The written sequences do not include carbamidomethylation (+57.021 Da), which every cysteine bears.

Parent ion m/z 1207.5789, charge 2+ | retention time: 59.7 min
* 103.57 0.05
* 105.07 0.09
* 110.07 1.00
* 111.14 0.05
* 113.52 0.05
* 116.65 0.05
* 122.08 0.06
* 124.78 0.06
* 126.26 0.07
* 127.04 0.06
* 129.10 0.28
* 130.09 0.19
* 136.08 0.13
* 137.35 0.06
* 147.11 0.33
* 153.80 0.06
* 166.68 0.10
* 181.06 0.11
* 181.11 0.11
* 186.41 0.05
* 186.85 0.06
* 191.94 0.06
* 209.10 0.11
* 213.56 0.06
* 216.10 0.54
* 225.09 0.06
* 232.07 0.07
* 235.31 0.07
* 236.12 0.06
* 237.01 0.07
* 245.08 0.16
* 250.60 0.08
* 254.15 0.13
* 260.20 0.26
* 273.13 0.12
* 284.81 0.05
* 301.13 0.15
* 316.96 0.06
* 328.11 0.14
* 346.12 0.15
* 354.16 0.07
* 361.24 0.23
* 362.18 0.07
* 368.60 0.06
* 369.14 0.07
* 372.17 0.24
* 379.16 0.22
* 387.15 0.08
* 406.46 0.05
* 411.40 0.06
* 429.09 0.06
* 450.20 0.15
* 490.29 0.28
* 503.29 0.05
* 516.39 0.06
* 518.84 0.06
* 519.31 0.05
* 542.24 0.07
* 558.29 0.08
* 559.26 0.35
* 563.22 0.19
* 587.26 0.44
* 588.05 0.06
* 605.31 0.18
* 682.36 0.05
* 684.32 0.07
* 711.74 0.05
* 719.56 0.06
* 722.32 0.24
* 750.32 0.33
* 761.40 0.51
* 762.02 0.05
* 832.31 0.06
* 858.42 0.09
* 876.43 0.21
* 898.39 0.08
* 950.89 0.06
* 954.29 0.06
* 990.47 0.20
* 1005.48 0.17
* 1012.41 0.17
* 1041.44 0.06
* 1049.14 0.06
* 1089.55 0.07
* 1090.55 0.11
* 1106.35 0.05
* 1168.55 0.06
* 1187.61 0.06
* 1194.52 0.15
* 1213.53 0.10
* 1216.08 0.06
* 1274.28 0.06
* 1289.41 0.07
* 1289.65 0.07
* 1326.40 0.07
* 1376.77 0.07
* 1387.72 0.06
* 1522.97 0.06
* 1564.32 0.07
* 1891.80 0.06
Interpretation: SQYAHYFDLSLVNN[Deamidated]GVDETLK
Estimated confidence: almost certain
Could also be: none
Modifications: deamidation on N14
Mass error: -0.2 ppm
Intensity explained: 65%
Bonds covered: 16 of 20
Protein match: 55 kDa erythrocyte membrane protein (MPP1, Q00013)
Residues: 424-444
Precursor neutral mass: 2413.143 Da
Residues the ladder does not order: S1-Q2, F7-D8, S10-L11, G15-V16
Identified fragments: 110.07 imm. H; 129.10 y1-H2O; 130.09 y1-NH3; 136.08 imm. Y; 147.11 y1; 181.11 internal AH-CO; 209.10 internal AH; 216.10 b2; 245.08 internal DE; 260.20 y2; 273.13 internal HY-CO; 301.13 internal HY; 328.11 internal DET-H2O; 346.12 internal DET; 361.24 y3; 372.17 internal YAH; 379.16 b3; 387.15 internal N[Deamidated]GVD; 450.20 b4; 490.29 y4; 559.26 a5; 563.22 internal HYFD; 587.26 b5; 605.31 y5; 722.32 a6; 750.32 b6; 761.40 y7; 858.42 y8-H2O; 876.43 y8; 990.47 y9; 1012.41 b8; 1089.55 y10; 1194.52 b10-H2O; 1289.65 y12

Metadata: The sample derives from Homo sapiens. Sample conditions: clinical group: histologically normal; time: adult; material: platelets; extract: basic reversed-phase peptide fractionation; method: basic reversed-phase fractionation, LTQ Orbitrap Velos; fraction: 12. Digestion was done with trypsin. Peptides were fragmented with HCD.